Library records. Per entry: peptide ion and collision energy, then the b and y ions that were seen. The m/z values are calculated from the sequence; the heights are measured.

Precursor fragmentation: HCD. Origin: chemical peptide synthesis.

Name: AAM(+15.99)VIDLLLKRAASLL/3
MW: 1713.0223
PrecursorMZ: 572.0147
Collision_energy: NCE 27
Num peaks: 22
132.1019 29 y_1
143.0815 36 b_2
245.1860 6 y_2
290.1169 29 b_3
389.1853 8 b_4
436.2898 2 y_8²⁺
474.2922 1 y_5
492.8318 6 y_9²⁺
502.2694 2 b_5
549.3739 15 y_10²⁺
606.8873 17 y_11²⁺
617.2963 3 b_6
630.3933 4 y_6
663.4294 65 y_12²⁺
712.9636 100 y_13²⁺
758.4883 6 y_7
786.4813 89 y_14²⁺
791.9711 4 b_15²⁺
821.9999 8 y_15²⁺
871.5724 5 y_8
984.6564 3 y_9
1212.7675 3 y_11

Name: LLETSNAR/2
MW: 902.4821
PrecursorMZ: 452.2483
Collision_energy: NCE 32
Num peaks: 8
175.1190 7 y_1
227.1754 14 b_2
246.1561 3 y_2
360.1990 2 y_3
447.2310 10 y_4
548.2787 38 y_5
677.3213 100 y_6
790.4053 20 y_7

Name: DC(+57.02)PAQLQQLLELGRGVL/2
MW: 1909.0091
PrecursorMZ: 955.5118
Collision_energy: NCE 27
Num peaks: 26
276.0649 27 b_2
373.1176 5 b_3
444.1548 14 b_4
444.2929 6 y_4
501.3144 43 y_5
572.2133 14 b_5
614.3984 27 y_6
685.2974 21 b_6
733.9381 2 y_13²⁺
743.4410 33 y_7
811.9196 3 b_14²⁺
813.3560 8 b_7
817.9830 100 y_15²⁺
840.4303 4 b_15²⁺
856.5251 24 y_8
889.9645 8 b_16²⁺
897.9984 3 y_16²⁺
941.4146 7 b_8
969.6091 17 y_9
1054.4987 9 b_9
1097.6677 18 y_10
1167.5826 6 b_10
1225.7263 24 y_11
1296.6252 3 b_11
1338.8103 16 y_12
1466.8689 4 y_13

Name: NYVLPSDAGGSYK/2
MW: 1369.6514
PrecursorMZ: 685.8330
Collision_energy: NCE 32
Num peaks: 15
278.1135 50 b_2
310.1761 2 y_2
377.1819 69 b_3
397.2082 2 y_3
441.2036 10 y_9²⁺
454.2296 3 y_4
490.2660 3 b_4
497.7456 2 y_10²⁺
511.2511 7 y_5
582.2882 12 y_6
697.3151 4 y_7
784.3472 6 y_8
881.4000 100 y_9
994.4840 42 y_10
1093.5524 20 y_11

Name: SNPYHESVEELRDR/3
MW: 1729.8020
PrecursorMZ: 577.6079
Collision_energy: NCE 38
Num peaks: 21
175.1190 45 y_1
202.0822 33 b_2
280.1692 26 y_4²⁺
290.1459 7 y_2
299.1350 4 b_3
344.6905 9 y_5²⁺
409.2118 2 y_6²⁺
446.2470 1 y_3
458.7460 5 y_7²⁺
502.2620 33 y_8²⁺
559.3311 4 y_4
566.7833 58 y_9²⁺
599.2573 1 b_5
635.3127 100 y_10²⁺
688.3737 3 y_5
716.8444 46 y_11²⁺
765.3708 52 y_12²⁺
817.4163 3 y_6
916.4847 2 y_7
1003.5167 6 y_8
1132.5593 3 y_9

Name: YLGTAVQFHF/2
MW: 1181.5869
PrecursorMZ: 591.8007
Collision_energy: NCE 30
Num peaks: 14
277.1547 48 b_2
303.1452 31 y_2
334.1761 7 b_3
425.2163 1 y_7²⁺
435.2238 2 b_4
450.2136 17 y_3
506.2609 2 b_5
509.2613 1 b_9²⁺
578.2722 12 y_4
677.3406 15 y_5
748.3777 17 y_6
849.4254 10 y_7
906.4468 100 y_8
1019.5309 11 y_9

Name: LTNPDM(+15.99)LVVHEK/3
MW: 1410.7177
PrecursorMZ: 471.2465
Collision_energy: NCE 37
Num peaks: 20
147.1128 22 y_1
207.1108 12 y_3²⁺
215.1390 27 b_2
256.6450 2 y_4²⁺
276.1554 38 y_2
306.1792 2 y_5²⁺
329.1819 8 b_3
413.2143 100 y_3
426.2347 1 b_4
436.2390 2 y_7²⁺
493.7524 2 y_8²⁺
512.2827 76 y_4
541.2617 8 b_5
542.2788 44 y_9²⁺
611.3511 53 y_5
688.2971 7 b_6
724.4352 33 y_6
871.4706 18 y_7
986.4976 22 y_8
1083.5503 12 y_9

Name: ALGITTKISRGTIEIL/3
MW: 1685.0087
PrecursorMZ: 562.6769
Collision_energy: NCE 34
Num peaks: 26
132.1019 89 y_1
185.1284 38 b_2
242.1499 51 b_3
245.1860 23 y_2
355.2340 10 b_4
456.2816 6 b_5
521.3244 5 b_10²⁺
549.8351 2 b_11²⁺
557.3293 6 b_6
565.3506 5 y_10²⁺
600.3589 12 b_12²⁺
615.8745 6 y_11²⁺
656.9010 14 b_13²⁺
685.4243 3 b_7
721.4223 100 b_14²⁺
751.4510 14 y_14²⁺
777.9643 10 b_15²⁺
798.5084 4 b_8
801.4828 1 y_7
888.5149 6 y_8
1001.5990 8 y_9
1129.6940 4 y_10
1199.7107 2 b_12
1230.7416 3 y_11
1312.7947 2 b_13
1441.8373 6 b_14